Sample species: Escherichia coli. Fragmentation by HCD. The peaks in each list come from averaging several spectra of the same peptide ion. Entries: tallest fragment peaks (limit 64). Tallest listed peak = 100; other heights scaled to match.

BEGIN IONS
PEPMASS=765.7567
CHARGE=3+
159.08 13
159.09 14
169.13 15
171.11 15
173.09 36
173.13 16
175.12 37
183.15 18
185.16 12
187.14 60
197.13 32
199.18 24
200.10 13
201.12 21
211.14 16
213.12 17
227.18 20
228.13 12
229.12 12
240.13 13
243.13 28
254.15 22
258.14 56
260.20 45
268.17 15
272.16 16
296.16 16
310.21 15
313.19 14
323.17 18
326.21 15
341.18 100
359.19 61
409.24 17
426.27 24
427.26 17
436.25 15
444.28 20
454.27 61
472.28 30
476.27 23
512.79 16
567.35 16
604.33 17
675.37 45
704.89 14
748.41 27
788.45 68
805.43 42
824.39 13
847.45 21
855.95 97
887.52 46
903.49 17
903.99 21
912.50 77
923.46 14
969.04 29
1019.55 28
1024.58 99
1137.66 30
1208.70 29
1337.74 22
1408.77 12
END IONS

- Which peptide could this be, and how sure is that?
  SGLTLLTNSAEAIHVLAQSEIK (almost certain)

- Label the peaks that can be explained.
  m/z 159.08: int SA
m/z 171.11: int GL
m/z 199.18: int LL-CO
m/z 200.10: int AQ
m/z 227.18: int LL
m/z 240.13: b3-H2O
m/z 243.13: int EI
m/z 254.15: int GLT-H2O
m/z 258.14: b3
m/z 260.20: y2
m/z 272.16: int GLT
m/z 313.19: int LAQ
m/z 341.18: b4-H2O
m/z 359.19: b4
m/z 444.28: a5
m/z 454.27: b5-H2O
m/z 472.28: b5
m/z 476.27: y4
m/z 512.79: y9²⁺
m/z 567.35: b6-H2O
m/z 604.33: y5
m/z 675.37: y6
m/z 748.41: y14²⁺
m/z 788.45: y7
m/z 805.43: y15²⁺
m/z 847.45: y16-NH3²⁺
m/z 855.95: y16²⁺
m/z 887.52: y8
m/z 903.49: y17-H2O²⁺
m/z 903.99: y17-NH3²⁺
m/z 912.50: y17²⁺
m/z 969.04: y18²⁺
m/z 1024.58: y9
m/z 1137.66: y10
m/z 1208.70: y11
m/z 1337.74: y12

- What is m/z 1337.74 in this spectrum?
  The signal at m/z 1337.74 is annotated y12: the last 12 residues (EAIHVLAQSEIK), charge 1+.